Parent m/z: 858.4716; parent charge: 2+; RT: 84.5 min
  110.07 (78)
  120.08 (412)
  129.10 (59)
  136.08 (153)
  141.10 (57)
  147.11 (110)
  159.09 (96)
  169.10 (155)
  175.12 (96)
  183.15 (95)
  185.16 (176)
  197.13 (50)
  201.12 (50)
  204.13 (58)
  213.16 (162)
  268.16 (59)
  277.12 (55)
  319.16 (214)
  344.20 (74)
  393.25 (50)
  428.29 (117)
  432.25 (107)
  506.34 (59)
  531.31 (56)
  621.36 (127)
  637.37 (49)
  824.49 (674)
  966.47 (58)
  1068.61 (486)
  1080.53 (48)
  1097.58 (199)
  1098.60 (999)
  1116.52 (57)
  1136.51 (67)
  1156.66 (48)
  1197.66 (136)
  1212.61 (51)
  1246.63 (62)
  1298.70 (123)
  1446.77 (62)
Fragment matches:
147.11	y1 +K
204.13	y2 +G
319.16	y3 +N[+0.9840]
432.25	y4 +I
531.31	y5 +V
824.49	y8 +PPV
1068.61	y10 +PF
213.16	b2 +VL
129.10	y1-H2O
185.16	a2
197.13	int(PV)
393.25	int(PPVV)
506.34	int(PPVVI)
621.36	int(PPVVIN[+0.9840])
637.37	int(PFPPVV)
120.08	imm F
Peptide call: VLFGSGSPFPPVVIN[+0.9840]GK, probability 0.99
Modified residues: deamidation on N15
Molecular formula: C82H126N18O22
Calculated monoisotopic mass: 1714.9294 Da
Share of listed intensity explained: 49%
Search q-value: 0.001
Protein match: Malic enzyme like-2, isoform A (Menl-2, A1ZAF6)
Protein's organism: Drosophila melanogaster

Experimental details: This one is from Drosophila melanogaster. Conditions of this sample: strain: w1118; material: sperm from seminal vesicles; time: 7 days old; medium: cornmeal medium. Proteins were subjected to digestion with trypsin. The instrument in this experiment was Q Exactive.